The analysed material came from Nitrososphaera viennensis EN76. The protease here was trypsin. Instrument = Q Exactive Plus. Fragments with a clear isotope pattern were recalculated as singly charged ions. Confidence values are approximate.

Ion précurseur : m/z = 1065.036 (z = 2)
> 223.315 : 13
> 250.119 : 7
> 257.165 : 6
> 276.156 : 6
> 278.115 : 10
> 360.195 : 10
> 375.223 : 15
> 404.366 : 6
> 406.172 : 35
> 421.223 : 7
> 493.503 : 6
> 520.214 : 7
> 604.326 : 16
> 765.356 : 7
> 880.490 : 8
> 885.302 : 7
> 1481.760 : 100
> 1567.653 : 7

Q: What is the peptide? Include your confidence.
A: NYQNKPQNYVYITQVEK
Certainty: 99%

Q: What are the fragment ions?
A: 276.16 (y2+), 375.22 (y3+), 604.33 (y5+), 1481.76 (y12+), 278.12 (b2+), 406.17 (b3+), 520.21 (b4+), 250.12 (a2+), 765.36 (internal PQNYVY)

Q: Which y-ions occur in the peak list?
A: y2, y3, y5 and y12.

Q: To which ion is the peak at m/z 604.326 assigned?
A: m/z: 604.326 | Ion: y5+ | Description: the last 5 residues (TQVEK), charge 1+

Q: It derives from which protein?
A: NodB homology domain-containing protein (NVIE_025530, A0A060HMV5), residues 828 to 844 (not unique: other genes encoding it, 1).